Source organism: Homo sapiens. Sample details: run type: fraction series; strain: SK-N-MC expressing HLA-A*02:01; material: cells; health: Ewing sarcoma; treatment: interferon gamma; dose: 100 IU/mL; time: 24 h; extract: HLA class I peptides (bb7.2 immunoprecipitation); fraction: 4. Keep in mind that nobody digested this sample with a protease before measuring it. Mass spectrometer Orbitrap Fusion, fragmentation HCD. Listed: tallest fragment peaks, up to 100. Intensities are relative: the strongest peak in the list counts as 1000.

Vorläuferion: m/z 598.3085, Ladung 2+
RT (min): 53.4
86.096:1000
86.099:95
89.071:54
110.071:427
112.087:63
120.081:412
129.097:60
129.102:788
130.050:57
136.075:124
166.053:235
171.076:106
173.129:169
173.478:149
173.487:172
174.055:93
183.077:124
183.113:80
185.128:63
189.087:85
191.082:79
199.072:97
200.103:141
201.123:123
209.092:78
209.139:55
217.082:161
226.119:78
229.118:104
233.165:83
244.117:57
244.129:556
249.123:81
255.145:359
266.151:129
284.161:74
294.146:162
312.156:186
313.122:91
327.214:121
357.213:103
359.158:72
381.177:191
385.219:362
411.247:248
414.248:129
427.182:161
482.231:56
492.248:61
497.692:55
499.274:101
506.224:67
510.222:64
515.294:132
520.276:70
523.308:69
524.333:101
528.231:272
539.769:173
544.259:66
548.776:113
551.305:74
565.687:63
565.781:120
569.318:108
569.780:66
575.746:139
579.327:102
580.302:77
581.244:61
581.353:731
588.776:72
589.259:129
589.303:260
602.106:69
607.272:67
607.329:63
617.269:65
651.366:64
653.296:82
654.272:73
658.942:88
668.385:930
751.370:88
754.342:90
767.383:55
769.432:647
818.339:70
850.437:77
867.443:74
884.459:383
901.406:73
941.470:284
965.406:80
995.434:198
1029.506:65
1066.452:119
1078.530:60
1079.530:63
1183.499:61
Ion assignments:
- Imm-L/I, 86.096
- Imm-H, 110.071
- Imm-R-NH3, 112.087
- a2, 171.076
- int SL-CO, 173.129
- int SL-H2O, 183.113
- int TS, 189.087
- b2, 199.072
- int SL, 201.123
- int DT, 217.082
- int LD, 229.118
- y2, 255.145
- a3, 284.161
- b3-H2O, 294.146
- b3, 312.156
- int GLR, 327.214
- y7++, 385.219
- y3, 411.247
- int SGLR, 414.248
- b4, 427.182
- y9++, 499.274
- b5-H2O, 510.222
- y4, 524.333
- b5, 528.231
- b10++, 539.769
- y5, 581.353
- p-H2O++, 589.303
- b7-H2O, 654.272
- y6, 668.385
- y7, 769.432
- y8, 884.459
- b9, 941.470
- b10, 1078.530
- b10 isotope, 1079.530
Shortlist:
1. (-17.03)-QSLDTSGLRHV | 0.99
Precursor mass error: +2.6 ppm
Bonds covered: 9 of 10
Protein: Major centromere autoantigen B (CENPB, P07199)
Organism: Homo sapiens
Observed mass: 1194.602 Da
Order not fixed by the main ion series: Q1-S2